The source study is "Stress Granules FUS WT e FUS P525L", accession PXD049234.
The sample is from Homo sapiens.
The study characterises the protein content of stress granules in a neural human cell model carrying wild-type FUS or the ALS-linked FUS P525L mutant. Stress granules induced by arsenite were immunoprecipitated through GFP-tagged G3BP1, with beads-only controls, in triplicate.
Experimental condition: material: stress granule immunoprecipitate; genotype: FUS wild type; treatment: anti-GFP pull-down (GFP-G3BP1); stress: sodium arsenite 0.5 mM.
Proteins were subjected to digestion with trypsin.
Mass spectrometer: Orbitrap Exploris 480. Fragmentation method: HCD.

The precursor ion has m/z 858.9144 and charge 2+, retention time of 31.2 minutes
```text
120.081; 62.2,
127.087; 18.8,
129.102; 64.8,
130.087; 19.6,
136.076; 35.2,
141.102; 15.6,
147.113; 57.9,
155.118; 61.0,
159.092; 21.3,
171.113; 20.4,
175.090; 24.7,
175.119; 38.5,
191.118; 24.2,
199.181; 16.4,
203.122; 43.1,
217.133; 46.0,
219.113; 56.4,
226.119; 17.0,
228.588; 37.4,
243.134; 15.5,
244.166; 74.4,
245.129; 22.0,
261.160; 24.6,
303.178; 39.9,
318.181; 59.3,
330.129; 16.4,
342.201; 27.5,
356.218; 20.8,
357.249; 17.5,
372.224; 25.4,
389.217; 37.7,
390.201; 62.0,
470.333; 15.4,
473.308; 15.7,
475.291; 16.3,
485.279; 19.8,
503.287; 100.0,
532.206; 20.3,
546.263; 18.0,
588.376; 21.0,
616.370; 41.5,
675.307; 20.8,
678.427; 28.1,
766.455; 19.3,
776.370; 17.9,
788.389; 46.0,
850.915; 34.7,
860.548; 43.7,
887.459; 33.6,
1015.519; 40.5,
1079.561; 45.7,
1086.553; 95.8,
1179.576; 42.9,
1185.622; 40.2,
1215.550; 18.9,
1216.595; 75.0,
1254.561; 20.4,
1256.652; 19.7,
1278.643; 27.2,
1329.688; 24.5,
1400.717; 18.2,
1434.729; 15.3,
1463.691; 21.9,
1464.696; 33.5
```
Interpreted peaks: [(175.119, "y1 +R"), (303.178, "y2 +Q"), (546.263, "y4 +QD"), (675.307, "y5 +E"), (788.389, "y6 +L"), (887.459, "y7 +V"), (1015.519, "y8 +Q"), (1086.553, "y9 +A"), (1185.622, "y10 +V"), (1256.652, "y11 +A"), (532.206, "b5"), (175.090, "a2"), (330.129, "internal EEA"), (342.201, "internal VLE")]
Best hit: AMEEAVAQVLEQDQR
Confidence: confident
Chemical formula: C70H117N21O27S
Mass error: -0.4 ppm
Explained intensity: 22%
Cleavages seen: 10 of 14
Neutral mass: 1715.814 Da